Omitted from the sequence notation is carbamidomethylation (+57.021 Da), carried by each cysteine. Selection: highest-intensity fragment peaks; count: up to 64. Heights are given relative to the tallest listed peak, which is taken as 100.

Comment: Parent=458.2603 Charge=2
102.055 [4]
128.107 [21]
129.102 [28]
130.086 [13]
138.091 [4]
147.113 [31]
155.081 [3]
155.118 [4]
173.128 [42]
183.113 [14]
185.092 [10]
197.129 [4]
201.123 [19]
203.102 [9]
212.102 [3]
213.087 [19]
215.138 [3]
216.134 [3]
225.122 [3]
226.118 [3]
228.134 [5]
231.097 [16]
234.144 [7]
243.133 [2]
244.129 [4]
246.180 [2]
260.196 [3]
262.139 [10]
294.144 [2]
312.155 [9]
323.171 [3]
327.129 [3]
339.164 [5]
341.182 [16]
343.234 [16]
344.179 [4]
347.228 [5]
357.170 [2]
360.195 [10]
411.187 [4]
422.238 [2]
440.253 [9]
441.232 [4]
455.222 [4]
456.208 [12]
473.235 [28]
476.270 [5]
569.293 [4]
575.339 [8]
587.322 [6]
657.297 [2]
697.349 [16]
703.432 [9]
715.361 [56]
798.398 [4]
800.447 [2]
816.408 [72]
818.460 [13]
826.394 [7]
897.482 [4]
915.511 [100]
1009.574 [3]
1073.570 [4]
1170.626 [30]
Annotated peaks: 147.11 y1, 234.14 y2, 347.23 y3, 575.34 y5, 360.20 y7^2, 197.13 b2, 341.18 b4, 569.29 b6, 129.10 y1-H2O, 130.09 y1-NH3, 216.13 y2-H2O, 323.17 b4-H2O, 915.51 prec
Candidate peptides: {"VPSGLDLSK": 0.45, "PVSGLDLSK": 0.40}
The peaks leave doubt about the order of one residue pair.

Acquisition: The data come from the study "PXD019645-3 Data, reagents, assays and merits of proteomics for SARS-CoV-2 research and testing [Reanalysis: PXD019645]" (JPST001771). Sample details: material: cells. Cleaved with trypsin. What were the spectra measured on? Orbitrap Fusion Lumos.